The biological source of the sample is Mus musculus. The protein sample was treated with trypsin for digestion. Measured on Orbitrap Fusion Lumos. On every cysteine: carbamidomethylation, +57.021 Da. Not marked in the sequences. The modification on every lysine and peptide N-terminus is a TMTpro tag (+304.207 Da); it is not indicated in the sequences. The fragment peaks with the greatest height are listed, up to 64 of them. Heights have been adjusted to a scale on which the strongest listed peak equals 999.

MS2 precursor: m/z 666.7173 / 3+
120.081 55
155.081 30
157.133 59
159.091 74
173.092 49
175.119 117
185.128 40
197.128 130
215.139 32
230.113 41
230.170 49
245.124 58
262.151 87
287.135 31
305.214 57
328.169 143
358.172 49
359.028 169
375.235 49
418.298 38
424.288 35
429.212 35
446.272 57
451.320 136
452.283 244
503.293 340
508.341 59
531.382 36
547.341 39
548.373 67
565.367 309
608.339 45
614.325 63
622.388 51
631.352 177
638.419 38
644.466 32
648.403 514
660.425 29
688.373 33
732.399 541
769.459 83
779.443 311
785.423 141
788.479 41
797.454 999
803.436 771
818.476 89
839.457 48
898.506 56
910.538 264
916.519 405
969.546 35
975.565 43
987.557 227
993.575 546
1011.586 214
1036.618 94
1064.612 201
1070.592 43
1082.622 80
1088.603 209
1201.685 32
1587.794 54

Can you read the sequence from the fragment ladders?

The precursor's neutral mass is 1997.130 Da, given m/z 666.7173 and charge 3+.

Here is the y series, read from the C-terminus and starting from water plus a proton (19.018):
y1 175.119: +156.101 = R
y2 262.151: +87.032 = S
y3 375.235: +113.084 = L/I
y4 446.272: +71.037 = A
y5 503.293: +57.021 = G
y6 631.352: +128.059 = Q
y7 732.399: +101.047 = T
y8 803.436: +71.037 = A
y9 916.519: +113.083 = L/I
y10 987.557: +71.038 = A
y11 1088.603: +101.046 = T
y12 1201.685: +113.082 = L/I
Delta (MH+ - last y): 796.45 = a gap (residues unknown)

The b ladder begins at 1.007 (a proton) and is read from the N-terminus:
b1 452.283: +451.276 = F with the terminal +304.21
b2 565.367: +113.084 = L/I
b4 797.454: +232.087 = a gap that fits M + T (order open)
b5 910.538: +113.084 = L/I
b6 1011.586: +101.048 = T
b7 1082.622: +71.036 = A

Reading, N- to C-terminus: FL<232.087>LTALATQGALSR (unresolved stretches are given as masses). L is written for L/I.

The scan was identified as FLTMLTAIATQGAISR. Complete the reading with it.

232.087: TM, 232.088 by calculation
The whole peptide comes to 1997.130 Da, against 1997.130 measured.

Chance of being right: 0.99
Identified fragments: imm F = 120.081 | int TA-H2O = 155.081 | int AI-CO = 157.133 | int TA = 173.092 | y1 = 175.119 | int AI = 185.128 | int LT-H2O = 197.128 | int LT = 215.139 | int TQ = 230.113 | y2-NH3 = 245.124 | y2 = 262.151 | int TQG = 287.135 | intact tag = 305.214 | int ATQG = 358.172 | y3 = 375.235 | a1 = 424.288 | y4 = 446.272 | b1 = 452.283 | y5 = 503.293 | b2 = 565.367 | y6-NH3 = 614.325 | y6 = 631.352 | a3 = 638.419 | b3-H2O = 648.403 | y7 = 732.399 | a4 = 769.459 | b4-H2O = 779.443 | y8-H2O = 785.423 | b4 = 797.454 | y8 = 803.436 | y9-H2O = 898.506 | b5 = 910.538 | y9 = 916.519 | y10-H2O = 969.546 | y10 = 987.557 | b6-H2O = 993.575 | b6 = 1011.586 | b7-H2O = 1064.612 | y11-H2O = 1070.592 | b7 = 1082.622 | y11 = 1088.603 | y12 = 1201.685